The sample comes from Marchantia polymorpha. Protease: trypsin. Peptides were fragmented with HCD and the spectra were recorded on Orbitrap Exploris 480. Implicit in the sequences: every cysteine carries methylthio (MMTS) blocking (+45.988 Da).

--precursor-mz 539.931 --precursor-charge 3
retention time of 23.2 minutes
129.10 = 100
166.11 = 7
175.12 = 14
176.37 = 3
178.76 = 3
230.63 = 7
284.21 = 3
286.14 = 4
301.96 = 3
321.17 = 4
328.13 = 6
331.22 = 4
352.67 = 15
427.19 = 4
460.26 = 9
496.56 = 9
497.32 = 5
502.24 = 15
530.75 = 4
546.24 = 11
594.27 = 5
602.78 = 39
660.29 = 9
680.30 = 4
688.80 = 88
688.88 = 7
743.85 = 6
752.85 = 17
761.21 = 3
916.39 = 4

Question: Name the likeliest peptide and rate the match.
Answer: IKGDLGTNDEDERR - 99%

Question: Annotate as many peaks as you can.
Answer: 166.11 [y2^2] | 175.12 [y1] | 230.63 [y3^2] | 286.14 [GDL internal] | 331.22 [y2] | 352.67 [y5^2] | 460.26 [y3] | 502.24 [y13^3] | 546.24 [y9^2] | 594.27 [y10-NH3^2] | 602.78 [y10^2] | 660.29 [y11^2] | 680.30 [y12-NH3^2] | 688.80 [y12^2] | 743.85 [y13-H2O^2] | 752.85 [y13^2]